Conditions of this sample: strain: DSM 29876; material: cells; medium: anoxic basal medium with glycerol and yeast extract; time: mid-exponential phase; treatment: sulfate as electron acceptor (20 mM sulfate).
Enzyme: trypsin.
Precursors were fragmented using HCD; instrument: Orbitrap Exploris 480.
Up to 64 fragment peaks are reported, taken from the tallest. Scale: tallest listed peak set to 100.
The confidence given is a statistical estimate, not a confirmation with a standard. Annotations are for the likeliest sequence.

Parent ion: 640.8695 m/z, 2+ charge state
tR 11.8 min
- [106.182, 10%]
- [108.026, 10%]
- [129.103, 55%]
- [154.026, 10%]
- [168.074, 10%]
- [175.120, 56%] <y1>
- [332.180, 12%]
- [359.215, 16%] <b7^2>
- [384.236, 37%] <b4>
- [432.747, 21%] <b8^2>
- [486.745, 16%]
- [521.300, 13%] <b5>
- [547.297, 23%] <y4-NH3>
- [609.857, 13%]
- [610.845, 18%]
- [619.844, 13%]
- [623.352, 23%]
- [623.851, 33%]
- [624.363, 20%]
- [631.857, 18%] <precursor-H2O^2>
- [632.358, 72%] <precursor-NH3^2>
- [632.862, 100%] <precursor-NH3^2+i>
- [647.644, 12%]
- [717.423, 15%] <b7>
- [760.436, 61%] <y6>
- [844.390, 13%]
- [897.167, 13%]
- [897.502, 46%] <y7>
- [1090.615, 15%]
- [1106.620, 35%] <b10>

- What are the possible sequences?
  AVGRHPVFIER
How sure: 99%

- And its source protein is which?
  Glutamate-1-semialdehyde 2,1-aminomutase (hemL, A0A8S0Y379), residues 32 to 42.

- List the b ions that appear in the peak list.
  b4, b5, b7, b8 and b10.